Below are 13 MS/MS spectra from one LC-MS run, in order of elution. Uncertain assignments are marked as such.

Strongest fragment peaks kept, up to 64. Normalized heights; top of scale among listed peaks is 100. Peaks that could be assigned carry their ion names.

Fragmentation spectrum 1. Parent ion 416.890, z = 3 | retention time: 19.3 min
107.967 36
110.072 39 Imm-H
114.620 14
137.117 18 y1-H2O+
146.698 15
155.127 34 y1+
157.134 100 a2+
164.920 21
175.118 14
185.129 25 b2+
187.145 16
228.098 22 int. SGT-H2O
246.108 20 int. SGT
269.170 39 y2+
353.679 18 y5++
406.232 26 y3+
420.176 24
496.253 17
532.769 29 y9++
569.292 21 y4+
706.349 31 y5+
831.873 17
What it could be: {"ALSGTIHYHNK[Label:13C(6)15N(2)]": "almost certain"}
Bonds covered: 6 of 10
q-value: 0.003
Protein match: Glycerol-3-phosphate acyltransferase 3 (GPAT3, Q53EU6)
Protein positions: 205-215
Stretches of unproven order: A1-L2, S3-I6

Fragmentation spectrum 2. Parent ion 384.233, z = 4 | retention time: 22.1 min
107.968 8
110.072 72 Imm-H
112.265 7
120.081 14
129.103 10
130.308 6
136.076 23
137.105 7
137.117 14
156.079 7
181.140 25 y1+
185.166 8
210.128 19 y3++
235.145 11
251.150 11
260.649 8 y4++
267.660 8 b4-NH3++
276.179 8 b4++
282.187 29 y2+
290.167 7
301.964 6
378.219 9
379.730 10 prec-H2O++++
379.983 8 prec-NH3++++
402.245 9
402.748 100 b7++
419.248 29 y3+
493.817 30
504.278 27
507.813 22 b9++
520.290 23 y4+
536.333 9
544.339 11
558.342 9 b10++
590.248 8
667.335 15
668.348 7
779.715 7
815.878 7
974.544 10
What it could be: {"R[Label:13C(6)]PER[Label:13C(6)]PVGPLTHTR[Label:13C(6)]": "almost certain"}
Bonds covered: 6 of 12
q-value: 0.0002
Protein match: SH3 domain-containing kinase-binding protein 1 (SH3KBP1, Q96B97)
Protein positions: 421-433
Stretches of unproven order: R1-R4, P5-G7, P8-L9

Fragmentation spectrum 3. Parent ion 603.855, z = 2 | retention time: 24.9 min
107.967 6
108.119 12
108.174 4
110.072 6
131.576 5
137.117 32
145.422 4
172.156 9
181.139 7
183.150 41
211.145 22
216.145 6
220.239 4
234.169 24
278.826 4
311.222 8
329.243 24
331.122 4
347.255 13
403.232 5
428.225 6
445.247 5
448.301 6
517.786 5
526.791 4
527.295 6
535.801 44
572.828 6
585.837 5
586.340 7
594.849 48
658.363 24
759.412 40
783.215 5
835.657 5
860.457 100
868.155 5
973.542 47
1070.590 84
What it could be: unknown

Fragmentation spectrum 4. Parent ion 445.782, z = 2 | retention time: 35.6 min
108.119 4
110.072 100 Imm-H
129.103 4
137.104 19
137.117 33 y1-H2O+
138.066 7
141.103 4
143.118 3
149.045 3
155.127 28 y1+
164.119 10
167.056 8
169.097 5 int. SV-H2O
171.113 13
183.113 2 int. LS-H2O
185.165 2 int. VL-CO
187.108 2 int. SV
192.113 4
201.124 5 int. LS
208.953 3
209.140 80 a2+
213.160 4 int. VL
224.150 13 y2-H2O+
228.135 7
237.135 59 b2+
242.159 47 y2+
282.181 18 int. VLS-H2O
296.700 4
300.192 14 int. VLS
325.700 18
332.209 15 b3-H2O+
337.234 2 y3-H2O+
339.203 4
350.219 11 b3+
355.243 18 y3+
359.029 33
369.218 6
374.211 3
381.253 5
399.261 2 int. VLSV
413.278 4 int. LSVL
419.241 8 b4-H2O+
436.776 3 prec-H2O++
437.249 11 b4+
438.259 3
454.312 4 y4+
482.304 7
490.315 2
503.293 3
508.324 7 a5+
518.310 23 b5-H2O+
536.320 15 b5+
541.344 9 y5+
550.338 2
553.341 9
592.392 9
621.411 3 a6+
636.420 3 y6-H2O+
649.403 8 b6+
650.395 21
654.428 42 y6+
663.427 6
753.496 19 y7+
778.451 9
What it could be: {"HVLSVLSK[Label:13C(6)15N(2)]": "almost certain"}
Bonds covered: 7 of 7
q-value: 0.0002
Protein match: Glutathione synthetase (GSS, P48637)
Protein positions: 165-172
Stretches of unproven order: none

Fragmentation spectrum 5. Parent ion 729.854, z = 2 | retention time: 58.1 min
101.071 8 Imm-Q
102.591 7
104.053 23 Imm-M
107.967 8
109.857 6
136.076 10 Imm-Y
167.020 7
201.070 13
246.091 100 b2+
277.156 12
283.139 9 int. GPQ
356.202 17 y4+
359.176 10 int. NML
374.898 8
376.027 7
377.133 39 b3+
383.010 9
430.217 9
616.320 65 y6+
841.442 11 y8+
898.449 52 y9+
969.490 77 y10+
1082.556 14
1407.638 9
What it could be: {"MNMLAGPQPYGGSK[Label:13C(6)15N(2)]": "almost certain"}
Bonds covered: 7 of 13
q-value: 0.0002
Protein match: 182 kDa tankyrase-1-binding protein (TNKS1BP1, Q9C0C2)
Protein positions: 81-94
Stretches of unproven order: M1-N2, P7-Q8, P9-Y10, G11-K14

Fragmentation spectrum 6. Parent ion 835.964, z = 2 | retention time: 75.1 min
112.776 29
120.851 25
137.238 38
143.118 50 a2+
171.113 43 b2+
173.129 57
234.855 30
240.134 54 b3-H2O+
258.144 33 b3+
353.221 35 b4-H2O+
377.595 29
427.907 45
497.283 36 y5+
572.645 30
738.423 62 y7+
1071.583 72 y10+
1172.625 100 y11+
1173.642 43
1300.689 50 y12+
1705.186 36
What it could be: {"AVSIQTGYLIQSTGPK[Label:13C(6)15N(2)]": "highly likely"}
Bonds covered: 7 of 15
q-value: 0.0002
Protein match: START domain-containing protein 10 (STARD10, Q9Y365)
Protein positions: 164-179
Stretches of unproven order: A1-V2, G7-L9, I10-Q11, S12-K16

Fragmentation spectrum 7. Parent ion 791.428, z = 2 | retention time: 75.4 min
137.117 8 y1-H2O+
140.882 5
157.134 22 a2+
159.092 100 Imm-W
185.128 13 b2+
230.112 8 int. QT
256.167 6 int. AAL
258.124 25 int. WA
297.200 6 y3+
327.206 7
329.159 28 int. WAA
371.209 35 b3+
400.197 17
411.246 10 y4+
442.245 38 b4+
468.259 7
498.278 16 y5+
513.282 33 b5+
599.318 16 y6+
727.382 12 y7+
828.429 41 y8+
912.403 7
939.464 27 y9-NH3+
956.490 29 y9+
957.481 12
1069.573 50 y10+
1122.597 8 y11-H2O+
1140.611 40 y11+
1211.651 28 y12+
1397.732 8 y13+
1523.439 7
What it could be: {"AIWAALQTQTSNAAK[Label:13C(6)15N(2)]": "almost certain"}
Bonds covered: 11 of 14
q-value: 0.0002
Protein match: UDP-glucose:glycoprotein glucosyltransferase 1 (UGGT1, Q9NYU2)
Protein positions: 813-827
Stretches of unproven order: A1-I2, A13-K15

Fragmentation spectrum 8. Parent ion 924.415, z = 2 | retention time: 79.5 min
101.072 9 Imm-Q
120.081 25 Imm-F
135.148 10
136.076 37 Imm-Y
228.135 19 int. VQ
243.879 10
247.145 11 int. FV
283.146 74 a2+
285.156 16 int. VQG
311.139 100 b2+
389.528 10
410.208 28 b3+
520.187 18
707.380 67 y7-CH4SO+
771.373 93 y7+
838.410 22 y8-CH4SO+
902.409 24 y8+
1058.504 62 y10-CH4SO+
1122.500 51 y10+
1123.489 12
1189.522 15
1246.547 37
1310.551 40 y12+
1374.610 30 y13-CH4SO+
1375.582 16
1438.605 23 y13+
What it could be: {"YFVQGMGYMPSASM[Oxidation]TR[Label:13C(6)]": "highly likely"}
Bonds covered: 6 of 15
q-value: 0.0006
Protein match: Protein NDRG1 (NDRG1, Q92597)
Protein positions: 307-322
Stretches of unproven order: Y1-F2, G5-M6, G7-Y8, P10-R16

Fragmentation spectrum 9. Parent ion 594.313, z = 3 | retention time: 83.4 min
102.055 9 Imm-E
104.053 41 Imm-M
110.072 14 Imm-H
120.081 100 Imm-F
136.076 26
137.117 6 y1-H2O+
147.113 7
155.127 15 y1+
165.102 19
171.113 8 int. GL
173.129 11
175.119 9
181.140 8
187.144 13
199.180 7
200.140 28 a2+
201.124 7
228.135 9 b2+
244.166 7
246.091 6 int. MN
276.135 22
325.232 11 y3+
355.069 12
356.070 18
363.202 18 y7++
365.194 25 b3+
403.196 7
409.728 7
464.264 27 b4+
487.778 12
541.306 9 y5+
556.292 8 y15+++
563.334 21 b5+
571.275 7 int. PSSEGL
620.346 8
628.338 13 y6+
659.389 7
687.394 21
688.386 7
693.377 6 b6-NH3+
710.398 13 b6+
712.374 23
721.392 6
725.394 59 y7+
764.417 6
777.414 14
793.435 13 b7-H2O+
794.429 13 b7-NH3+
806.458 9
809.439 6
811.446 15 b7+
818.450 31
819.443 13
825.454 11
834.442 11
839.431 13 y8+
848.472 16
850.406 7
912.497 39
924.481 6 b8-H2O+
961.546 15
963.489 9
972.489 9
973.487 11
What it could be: {"NLHVVFTMNPSSEGLK[Label:13C(6)15N(2)]": "almost certain"}
Bonds covered: 13 of 15
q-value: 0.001
Protein match: Cytoplasmic dynein 1 heavy chain 1 (DYNC1H1, Q14204)
Protein positions: 3061-3076
Stretches of unproven order: S12-E13, G14-L15

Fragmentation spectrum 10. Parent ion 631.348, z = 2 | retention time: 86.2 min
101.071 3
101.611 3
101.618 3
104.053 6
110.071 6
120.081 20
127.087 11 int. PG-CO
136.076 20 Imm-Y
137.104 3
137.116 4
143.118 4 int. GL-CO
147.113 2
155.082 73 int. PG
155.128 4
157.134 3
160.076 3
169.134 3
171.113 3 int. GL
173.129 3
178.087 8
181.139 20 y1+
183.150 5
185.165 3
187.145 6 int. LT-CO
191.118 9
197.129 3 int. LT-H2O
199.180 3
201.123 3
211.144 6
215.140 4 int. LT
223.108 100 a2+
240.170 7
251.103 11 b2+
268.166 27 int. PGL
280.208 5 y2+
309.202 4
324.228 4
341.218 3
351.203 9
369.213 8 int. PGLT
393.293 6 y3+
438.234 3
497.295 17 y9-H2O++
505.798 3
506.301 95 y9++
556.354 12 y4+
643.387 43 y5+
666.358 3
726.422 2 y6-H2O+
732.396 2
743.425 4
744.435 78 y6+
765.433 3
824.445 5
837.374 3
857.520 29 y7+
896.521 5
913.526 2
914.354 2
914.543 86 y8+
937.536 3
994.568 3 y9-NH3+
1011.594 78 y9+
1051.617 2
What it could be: {"SYPGLTSYLVR[Label:13C(6)]": "almost certain"}
Bonds covered: 9 of 10
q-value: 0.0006
Protein match: Neutrophil gelatinase-associated lipocalin (LCN2, P80188)
Protein positions: 119-129
Stretches of unproven order: S1-Y2

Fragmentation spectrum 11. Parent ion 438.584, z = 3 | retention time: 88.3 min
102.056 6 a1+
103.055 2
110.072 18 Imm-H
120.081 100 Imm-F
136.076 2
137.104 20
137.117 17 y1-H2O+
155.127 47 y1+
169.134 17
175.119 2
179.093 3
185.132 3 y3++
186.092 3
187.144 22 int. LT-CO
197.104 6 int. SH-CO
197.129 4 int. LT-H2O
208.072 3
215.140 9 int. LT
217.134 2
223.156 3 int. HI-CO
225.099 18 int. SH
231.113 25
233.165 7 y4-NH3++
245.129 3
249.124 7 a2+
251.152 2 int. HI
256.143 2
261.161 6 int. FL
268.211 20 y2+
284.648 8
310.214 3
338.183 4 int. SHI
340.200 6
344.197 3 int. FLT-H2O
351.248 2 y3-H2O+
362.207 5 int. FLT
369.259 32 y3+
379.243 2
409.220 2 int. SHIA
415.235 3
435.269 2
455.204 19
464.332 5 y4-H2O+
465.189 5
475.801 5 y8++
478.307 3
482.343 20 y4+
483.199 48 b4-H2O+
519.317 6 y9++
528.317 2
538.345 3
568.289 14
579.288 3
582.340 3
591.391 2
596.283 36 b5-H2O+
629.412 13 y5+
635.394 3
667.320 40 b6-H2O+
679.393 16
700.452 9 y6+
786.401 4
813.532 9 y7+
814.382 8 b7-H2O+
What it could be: {"EFSHIAFLTIK[Label:13C(6)15N(2)]": "almost certain"}
Bonds covered: 9 of 10
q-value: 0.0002
Protein match: Lysosomal protective protein (CTSA, P10619)
Protein positions: 443-453
Stretches of unproven order: E1-F2

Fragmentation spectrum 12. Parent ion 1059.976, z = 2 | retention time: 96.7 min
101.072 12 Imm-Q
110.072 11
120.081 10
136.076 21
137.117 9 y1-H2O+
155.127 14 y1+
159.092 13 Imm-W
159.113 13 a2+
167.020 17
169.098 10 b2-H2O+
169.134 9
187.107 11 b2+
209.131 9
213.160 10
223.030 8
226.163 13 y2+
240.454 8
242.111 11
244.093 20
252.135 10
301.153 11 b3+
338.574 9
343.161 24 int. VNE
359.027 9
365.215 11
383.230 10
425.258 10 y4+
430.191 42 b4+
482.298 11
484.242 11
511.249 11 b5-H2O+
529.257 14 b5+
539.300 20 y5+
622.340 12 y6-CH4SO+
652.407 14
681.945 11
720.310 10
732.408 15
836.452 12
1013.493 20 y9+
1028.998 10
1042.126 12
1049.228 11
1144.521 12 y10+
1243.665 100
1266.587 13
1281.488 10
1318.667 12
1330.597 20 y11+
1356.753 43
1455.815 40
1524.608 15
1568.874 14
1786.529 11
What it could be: {"SVNEVMEWMNNVM[Oxidation]NAQAK[Label:13C(6)15N(2)]": "highly likely"}
Bonds covered: 11 of 17
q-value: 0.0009
Protein match: Heat shock protein 105 kDa (HSPH1, Q92598)
Protein positions: 754-771
Stretches of unproven order: S1-V2, M6-E7, N10-M13, A15-Q16

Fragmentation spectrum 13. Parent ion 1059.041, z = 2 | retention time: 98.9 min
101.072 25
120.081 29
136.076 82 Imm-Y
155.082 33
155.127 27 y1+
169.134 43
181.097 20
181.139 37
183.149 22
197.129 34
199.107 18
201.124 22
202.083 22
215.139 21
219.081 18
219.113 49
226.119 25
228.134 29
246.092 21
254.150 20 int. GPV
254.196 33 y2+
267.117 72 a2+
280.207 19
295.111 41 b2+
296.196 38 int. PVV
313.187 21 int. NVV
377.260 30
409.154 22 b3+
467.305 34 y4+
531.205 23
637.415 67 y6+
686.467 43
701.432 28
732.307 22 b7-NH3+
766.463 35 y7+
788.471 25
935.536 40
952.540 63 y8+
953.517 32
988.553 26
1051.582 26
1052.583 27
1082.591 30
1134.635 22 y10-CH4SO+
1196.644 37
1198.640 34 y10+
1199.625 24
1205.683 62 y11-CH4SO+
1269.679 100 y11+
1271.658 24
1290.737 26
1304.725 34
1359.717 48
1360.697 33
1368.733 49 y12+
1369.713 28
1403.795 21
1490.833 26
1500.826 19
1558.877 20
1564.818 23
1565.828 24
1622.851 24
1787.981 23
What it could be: {"YMNSGPVVAM[Oxidation]VWEGLNVVK[Label:13C(6)15N(2)]": "almost certain"}
Bonds covered: 11 of 18
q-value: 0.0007
Stretches of unproven order: Y1-M2, S4-V7, M10-V11, G14-L15, N16-V17

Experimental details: The sample was prepared from Homo sapiens. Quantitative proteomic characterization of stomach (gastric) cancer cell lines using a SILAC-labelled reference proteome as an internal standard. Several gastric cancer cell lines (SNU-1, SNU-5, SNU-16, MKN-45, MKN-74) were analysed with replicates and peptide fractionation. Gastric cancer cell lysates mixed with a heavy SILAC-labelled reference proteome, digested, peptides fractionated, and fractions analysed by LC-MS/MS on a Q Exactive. The sample: strain: SNU-1; material: cells; health: stomach cancer; fraction: fraction 7. The protease here was trypsin. Instrument = Q Exactive; fragmentation = HCD.